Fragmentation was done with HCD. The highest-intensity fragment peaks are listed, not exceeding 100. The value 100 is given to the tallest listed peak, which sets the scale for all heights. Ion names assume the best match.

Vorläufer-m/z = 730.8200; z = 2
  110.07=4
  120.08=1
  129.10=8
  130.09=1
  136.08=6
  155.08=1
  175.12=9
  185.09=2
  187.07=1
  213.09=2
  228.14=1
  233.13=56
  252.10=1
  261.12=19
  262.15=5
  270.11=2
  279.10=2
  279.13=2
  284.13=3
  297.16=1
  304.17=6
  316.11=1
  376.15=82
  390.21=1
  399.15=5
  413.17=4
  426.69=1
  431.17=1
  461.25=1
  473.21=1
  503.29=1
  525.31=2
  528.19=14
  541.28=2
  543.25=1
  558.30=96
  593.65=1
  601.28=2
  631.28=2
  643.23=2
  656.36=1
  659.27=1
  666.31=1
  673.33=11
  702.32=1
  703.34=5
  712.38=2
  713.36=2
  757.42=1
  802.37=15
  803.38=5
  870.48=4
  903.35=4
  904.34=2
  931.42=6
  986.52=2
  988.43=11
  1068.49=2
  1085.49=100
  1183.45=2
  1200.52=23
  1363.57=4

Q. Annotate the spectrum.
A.
* 136.08 = imm(Y)
* 155.08 = int. PG
* 175.12 = y_1
* 185.09 = int. DP-CO
* 187.07 = int. GE
* 213.09 = int. DP
* 233.13 = a_2
* 261.12 = b_2
* 262.15 = y_2
* 270.11 = int. DPG
* 279.10 = int. YD
* 284.13 = int. PGE
* 316.11 = int. GEE
* 376.15 = b_3
* 390.21 = y_3
* 399.15 = int. DPGE
* 413.17 = int. PGEE
* 461.25 = y_4
* 473.21 = b_4
* 528.19 = int. PGEED
* 541.28 = y_5-NH3
* 543.25 = y_10^2+
* 558.30 = y_5
* 631.28 = a_6
* 659.27 = b_6
* 673.33 = y_6
* 802.37 = y_7
* 903.35 = b_8
* 931.42 = y_8
* 988.43 = y_9
* 1085.49 = y_10
* 1200.52 = y_11
* 1363.57 = y_12

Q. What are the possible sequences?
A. PYDPGEEDPAQSR - 99%

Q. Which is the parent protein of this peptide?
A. Nucleolar complex protein 4 homolog (NOC4L, Q9BVI4), residues 417 to 429.

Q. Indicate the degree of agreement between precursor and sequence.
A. Taking 730.8181 as the calculated m/z, the error equals +2.7 ppm.

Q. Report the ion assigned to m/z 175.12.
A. m/z 175.12 is due to y_1, that is, the last residue (R), charge 1+.